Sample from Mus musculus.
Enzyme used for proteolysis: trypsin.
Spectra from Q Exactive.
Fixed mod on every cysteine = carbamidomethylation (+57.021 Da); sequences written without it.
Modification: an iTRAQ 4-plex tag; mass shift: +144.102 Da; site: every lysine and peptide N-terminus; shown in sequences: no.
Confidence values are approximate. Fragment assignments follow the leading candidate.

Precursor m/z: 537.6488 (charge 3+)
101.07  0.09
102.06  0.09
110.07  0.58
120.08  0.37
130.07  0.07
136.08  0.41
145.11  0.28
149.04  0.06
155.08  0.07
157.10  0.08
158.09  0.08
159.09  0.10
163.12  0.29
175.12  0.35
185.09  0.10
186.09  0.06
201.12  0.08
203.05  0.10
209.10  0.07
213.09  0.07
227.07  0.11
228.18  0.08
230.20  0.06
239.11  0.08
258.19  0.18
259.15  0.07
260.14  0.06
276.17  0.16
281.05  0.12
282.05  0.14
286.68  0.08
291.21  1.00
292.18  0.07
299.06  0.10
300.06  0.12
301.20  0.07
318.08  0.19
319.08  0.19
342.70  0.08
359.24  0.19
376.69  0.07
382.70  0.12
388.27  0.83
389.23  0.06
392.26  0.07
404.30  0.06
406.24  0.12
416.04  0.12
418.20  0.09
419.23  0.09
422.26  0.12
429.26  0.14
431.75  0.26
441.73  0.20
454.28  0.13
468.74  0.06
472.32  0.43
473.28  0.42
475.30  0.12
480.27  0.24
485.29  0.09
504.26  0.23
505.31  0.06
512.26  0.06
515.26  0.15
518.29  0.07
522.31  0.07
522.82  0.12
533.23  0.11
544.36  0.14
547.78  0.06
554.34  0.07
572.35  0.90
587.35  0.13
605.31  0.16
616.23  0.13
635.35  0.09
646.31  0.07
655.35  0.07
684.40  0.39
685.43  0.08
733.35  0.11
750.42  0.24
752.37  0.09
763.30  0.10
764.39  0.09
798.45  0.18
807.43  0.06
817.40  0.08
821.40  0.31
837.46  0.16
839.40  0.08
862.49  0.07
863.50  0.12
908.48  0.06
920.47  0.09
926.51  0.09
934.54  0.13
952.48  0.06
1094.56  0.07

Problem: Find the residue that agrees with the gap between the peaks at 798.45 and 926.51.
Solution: Peak-to-peak difference 128.06; matches glutamine (Q), residue mass 128.06.

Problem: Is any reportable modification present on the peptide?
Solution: Modifications to report: none.

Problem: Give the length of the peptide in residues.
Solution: Number of residues: 13.

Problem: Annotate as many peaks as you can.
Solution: 101.07 = Imm-Q | 145.11 = cleaved tag | 158.09 = y1-NH3 | 175.12 = y1 | 230.20 = a1 | 258.19 = b1 | 342.70 = y6 2+ | 359.24 = b2 | 472.32 = y4 | 473.28 = b3 | 544.36 = a4 | 554.34 = b4-H2O | 572.35 = b4 | 587.35 = y5 | 684.40 = y6 | 685.43 = b5 | 798.45 = y7 | 926.51 = y8

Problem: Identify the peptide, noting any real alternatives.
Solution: ITNVLQNPDLALR (very high, 99%)

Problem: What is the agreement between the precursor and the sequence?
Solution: With a calculated m/z of 537.6497, the error comes to -1.7 ppm.

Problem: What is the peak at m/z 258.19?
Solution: The m/z 258.19 peak is b1, meaning the first residue (I), charge 1+.